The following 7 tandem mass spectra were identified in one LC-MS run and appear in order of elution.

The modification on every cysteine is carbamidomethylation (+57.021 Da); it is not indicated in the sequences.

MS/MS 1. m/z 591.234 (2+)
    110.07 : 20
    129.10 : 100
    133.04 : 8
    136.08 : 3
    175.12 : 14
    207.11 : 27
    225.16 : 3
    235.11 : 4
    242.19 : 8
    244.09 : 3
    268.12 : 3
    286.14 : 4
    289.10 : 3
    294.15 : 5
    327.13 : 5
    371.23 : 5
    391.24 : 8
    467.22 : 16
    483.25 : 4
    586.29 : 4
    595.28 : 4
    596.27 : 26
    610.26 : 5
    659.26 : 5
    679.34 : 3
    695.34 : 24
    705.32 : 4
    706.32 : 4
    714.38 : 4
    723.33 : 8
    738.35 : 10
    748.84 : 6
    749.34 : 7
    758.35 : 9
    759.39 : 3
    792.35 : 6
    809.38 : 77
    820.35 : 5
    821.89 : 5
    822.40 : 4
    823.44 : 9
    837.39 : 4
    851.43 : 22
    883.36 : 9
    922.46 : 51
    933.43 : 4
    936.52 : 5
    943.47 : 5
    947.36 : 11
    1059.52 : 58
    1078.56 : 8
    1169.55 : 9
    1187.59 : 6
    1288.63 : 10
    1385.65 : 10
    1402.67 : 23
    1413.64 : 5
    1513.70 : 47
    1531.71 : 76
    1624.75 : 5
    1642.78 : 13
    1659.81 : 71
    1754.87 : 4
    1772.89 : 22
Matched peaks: 129.10 is y1-H2O; 133.04 is C(cam) immonium; 136.08 is Y immonium; 207.11 is a2; 235.11 is b2; 294.15 is y2; 595.28 is y5-CH4SO; 659.26 is y5; 723.33 is y6-CH4SO; 883.36 is y7-CH4SO; 947.36 is y7
Matches:
1. SFCQSYDM(+15.99)K - 90%
Monoisotopic mass: 1180.4529 Da
Backbone bonds with an ion: 3 of 8
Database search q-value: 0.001

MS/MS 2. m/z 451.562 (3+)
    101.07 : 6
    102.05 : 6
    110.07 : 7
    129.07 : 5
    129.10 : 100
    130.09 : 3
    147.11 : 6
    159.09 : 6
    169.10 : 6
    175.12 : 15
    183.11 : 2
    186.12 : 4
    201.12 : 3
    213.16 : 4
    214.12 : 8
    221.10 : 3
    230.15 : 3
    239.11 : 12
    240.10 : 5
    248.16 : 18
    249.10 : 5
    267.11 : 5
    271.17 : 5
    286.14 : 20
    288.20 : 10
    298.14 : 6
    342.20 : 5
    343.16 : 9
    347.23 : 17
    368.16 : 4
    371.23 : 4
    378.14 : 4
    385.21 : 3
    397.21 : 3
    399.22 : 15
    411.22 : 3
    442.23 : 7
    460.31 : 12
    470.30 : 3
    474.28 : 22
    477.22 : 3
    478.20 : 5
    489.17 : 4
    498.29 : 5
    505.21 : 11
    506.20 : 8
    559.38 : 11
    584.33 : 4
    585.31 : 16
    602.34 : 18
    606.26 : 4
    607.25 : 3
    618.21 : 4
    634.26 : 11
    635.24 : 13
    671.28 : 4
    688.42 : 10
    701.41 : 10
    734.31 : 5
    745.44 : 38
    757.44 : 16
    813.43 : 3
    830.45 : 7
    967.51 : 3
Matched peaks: 101.07 is a1; 102.05 is E immonium; 110.07 is H immonium; 159.09 is W immonium; 175.12 is y1; 239.11 is b2-H2O; 240.10 is b2-NH3; 271.17 is y2-NH3; 288.20 is y2; 368.16 is b3-H2O; 474.28 is y3; 505.21 is b4-H2O; 506.20 is b4-NH3; 584.33 is y4-H2O; 585.31 is y4-NH3; 602.34 is y4; 634.26 is b5-H2O; 635.24 is b5-NH3; 701.41 is y5; 734.31 is b6-NH3; 813.43 is y6-NH3; 830.45 is y6; 967.51 is y7
Matches:
1. QQEHEVQWLR - 99%
Monoisotopic mass: 1351.6633 Da
Backbone bonds with an ion: 7 of 9
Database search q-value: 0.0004

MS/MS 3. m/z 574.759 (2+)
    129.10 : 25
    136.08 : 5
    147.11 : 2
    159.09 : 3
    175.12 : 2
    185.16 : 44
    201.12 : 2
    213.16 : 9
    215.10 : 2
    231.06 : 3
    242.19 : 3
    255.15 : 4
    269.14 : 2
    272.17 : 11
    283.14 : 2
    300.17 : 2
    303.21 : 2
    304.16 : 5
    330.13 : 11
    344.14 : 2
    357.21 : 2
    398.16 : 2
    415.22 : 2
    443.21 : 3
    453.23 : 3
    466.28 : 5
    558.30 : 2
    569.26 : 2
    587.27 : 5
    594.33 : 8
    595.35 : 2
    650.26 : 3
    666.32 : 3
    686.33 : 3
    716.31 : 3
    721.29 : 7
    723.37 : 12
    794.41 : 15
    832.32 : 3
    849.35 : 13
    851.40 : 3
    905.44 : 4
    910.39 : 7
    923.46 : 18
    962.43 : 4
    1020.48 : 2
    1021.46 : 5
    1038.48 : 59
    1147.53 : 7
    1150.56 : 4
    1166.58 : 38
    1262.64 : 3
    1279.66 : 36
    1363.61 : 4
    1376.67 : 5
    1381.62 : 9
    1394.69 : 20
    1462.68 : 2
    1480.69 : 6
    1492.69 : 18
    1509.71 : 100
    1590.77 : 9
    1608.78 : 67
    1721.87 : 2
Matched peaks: 159.09 is W immonium; 175.12 is y1; 272.17 is a2; 300.17 is b2; 304.16 is y2; 650.26 is y5; 721.29 is y6; 832.32 is y7-NH3; 849.35 is y7; 962.43 is y8
Matches:
1. WLQACADER - 90%
Monoisotopic mass: 1147.5080 Da
Backbone bonds with an ion: 6 of 8
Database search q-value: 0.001

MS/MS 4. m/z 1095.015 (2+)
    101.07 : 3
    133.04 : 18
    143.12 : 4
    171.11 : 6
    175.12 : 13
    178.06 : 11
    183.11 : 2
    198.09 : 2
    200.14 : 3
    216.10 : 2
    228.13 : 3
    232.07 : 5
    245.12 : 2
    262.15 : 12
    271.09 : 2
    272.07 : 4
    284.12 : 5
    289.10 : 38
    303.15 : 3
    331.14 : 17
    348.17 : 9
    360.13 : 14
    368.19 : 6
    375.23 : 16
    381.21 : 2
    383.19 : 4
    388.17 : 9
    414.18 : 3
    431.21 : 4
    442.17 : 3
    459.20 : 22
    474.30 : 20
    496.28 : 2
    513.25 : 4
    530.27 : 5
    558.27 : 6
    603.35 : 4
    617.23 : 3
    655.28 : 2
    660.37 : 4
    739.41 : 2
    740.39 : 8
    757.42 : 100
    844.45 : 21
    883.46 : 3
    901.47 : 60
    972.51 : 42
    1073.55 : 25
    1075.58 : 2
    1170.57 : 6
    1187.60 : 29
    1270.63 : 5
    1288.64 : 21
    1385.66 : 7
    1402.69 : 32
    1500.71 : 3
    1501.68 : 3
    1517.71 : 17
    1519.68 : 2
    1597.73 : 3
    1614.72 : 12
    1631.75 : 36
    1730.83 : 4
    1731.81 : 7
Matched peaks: 101.07 is Q immonium; 133.04 is C(cam) immonium; 143.12 is a2; 171.11 is b2; 175.12 is y1; 198.09 is NT-H2O internal; 200.14 is QV-CO internal; 216.10 is NT internal; 228.13 is QV internal; 232.07 is AC internal; 245.12 is y2-NH3; 262.15 is y2; 284.12 is PGE internal; 289.10 is CQ internal; 303.15 is a3; 331.14 is b3; 360.13 is ACQ internal; 375.23 is y3; 383.19 is PGEV internal; 431.21 is a4; 442.17 is b4-NH3; 459.20 is b4; 474.30 is y4; 496.28 is PGEVL internal; 530.27 is a5; 558.27 is b5; 603.35 is y5; 660.37 is y6; 739.41 is y7-H2O; 740.39 is y7-NH3; 757.42 is y7; 844.45 is y8; 883.46 is y9-H2O; 901.47 is y9; 972.51 is y10; 1073.55 is y11; 1170.57 is y12-NH3; 1187.60 is y12; 1270.63 is y13-H2O; 1288.64 is y13; 1385.66 is y14-NH3; 1402.69 is y14; 1517.71 is y15; 1614.72 is y16-NH3; 1631.75 is y16; 1730.83 is y17
Matches:
1. VACQVNDNTNTAGSPGEVLSR - 99%
Monoisotopic mass: 2188.0179 Da
Backbone bonds with an ion: 19 of 20
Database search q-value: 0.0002

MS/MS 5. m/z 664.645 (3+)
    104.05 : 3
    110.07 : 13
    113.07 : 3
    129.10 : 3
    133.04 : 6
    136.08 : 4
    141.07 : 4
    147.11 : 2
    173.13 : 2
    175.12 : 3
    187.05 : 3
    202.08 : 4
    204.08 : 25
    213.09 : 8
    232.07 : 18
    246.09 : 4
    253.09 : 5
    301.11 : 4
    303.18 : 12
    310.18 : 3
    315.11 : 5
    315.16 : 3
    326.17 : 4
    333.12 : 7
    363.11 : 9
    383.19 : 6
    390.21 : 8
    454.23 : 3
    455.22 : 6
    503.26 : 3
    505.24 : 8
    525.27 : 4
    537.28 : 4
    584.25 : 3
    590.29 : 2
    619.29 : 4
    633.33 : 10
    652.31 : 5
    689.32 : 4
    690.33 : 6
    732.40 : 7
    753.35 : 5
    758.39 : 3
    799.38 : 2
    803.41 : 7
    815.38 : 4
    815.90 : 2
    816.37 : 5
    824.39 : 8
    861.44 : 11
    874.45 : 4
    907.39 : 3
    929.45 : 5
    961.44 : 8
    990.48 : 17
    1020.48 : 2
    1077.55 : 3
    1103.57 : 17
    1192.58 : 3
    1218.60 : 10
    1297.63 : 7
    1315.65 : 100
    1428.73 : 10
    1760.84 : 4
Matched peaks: 104.05 is M immonium; 133.04 is a1; 175.12 is y1; 202.08 is NS internal; 204.08 is a2; 213.09 is PD internal; 232.07 is b2; 246.09 is MN internal; 315.11 is MNS-H2O internal; 326.17 is LPD internal; 333.12 is MNS internal; 363.11 is b3; 390.21 is y3; 505.24 is y4; 584.25 is PDIEE internal; 633.33 is y5; 732.40 is y6; 758.39 is y13^2+; 861.44 is y7; 990.48 is y8; 1103.57 is y9; 1218.60 is y10; 1297.63 is y11-H2O; 1315.65 is y11; 1428.73 is y12; 1760.84 is y15
Matches:
1. CAMNSLPDIEEVKDQSR - 99%
Monoisotopic mass: 1990.9088 Da
Backbone bonds with an ion: 14 of 16
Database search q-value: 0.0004

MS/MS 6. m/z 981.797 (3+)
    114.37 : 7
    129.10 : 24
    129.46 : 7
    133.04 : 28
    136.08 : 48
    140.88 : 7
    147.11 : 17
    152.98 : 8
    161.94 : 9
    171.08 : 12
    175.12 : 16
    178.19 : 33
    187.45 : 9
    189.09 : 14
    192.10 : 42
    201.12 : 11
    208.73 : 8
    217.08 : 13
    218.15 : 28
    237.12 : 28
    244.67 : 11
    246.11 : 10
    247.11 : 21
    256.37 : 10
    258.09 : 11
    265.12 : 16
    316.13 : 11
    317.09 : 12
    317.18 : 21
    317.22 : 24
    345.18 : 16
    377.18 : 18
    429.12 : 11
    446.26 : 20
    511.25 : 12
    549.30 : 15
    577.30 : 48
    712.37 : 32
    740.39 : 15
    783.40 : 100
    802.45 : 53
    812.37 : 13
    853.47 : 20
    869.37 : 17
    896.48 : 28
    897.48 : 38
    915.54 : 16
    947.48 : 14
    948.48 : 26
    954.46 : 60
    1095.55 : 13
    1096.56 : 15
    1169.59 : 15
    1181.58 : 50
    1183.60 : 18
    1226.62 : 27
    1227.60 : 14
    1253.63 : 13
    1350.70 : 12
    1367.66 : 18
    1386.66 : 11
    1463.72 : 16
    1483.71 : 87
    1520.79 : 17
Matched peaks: 133.04 is C(cam) immonium; 136.08 is Y immonium; 175.12 is y1; 549.30 is y5; 712.37 is y6; 740.39 is b7; 783.40 is y7; 853.47 is b8; 896.48 is y8; 1169.59 is y10; 1226.62 is y11; 1386.66 is y12; 1483.71 is y13
Matches:
1. TKGPENIICSCISPCGSWIAYSTVSR - 90%
Monoisotopic mass: 2942.3725 Da
Backbone bonds with an ion: 11 of 25
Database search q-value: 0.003

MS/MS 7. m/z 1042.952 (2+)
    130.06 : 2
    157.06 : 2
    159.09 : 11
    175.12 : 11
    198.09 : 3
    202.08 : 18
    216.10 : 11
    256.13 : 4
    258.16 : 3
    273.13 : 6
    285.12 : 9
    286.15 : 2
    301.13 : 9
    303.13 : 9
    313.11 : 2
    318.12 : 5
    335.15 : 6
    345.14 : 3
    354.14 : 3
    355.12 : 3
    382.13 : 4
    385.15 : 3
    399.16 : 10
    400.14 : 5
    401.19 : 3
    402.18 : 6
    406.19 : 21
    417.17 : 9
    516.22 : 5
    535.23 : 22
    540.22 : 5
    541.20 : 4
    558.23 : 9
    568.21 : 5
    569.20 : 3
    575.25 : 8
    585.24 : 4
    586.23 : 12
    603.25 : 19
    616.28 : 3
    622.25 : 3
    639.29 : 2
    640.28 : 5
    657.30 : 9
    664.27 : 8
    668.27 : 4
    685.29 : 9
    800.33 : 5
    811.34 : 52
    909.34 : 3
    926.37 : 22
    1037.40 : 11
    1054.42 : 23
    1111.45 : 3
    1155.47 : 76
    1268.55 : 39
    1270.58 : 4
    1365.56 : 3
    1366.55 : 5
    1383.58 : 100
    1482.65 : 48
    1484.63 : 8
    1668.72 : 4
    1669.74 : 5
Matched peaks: 159.09 is W immonium; 175.12 is y1; 198.09 is NT-H2O internal; 202.08 is b2; 216.10 is NT internal; 258.16 is WV-CO internal; 273.13 is NW-CO internal; 285.12 is b3-H2O; 286.15 is WV internal; 301.13 is NW internal; 303.13 is b3; 318.12 is y2-NH3; 335.15 is y2; 345.14 is TQD internal; 399.16 is b4-H2O; 400.14 is b4-NH3; 402.18 is TNW internal; 406.19 is y3; 417.17 is b4; 516.22 is NTNW internal; 535.23 is y4; 575.25 is a5; 585.24 is b5-H2O; 586.23 is b5-NH3; 603.25 is b5; 664.27 is y5; 685.29 is b6-NH3; 800.33 is b7-NH3; 811.34 is y6; 909.34 is y7-NH3; 926.37 is y7; 1037.40 is y8-NH3; 1054.42 is y8; 1155.47 is y9; 1268.55 is y10; 1365.56 is y11-H2O; 1366.55 is y11-NH3; 1383.58 is y11; 1482.65 is y12; 1668.72 is y13; 1669.74 is y13 isotope
Matches:
1. SNTNWVDITQDFEEACR - 99%
Monoisotopic mass: 2083.8905 Da
Backbone bonds with an ion: 15 of 16
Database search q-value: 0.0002

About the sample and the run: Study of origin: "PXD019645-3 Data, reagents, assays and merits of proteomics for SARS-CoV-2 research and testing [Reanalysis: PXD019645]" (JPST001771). Conditions of this sample: material: cells. The protein sample was treated with trypsin for digestion. For these measurements the instrument was Orbitrap Fusion Lumos.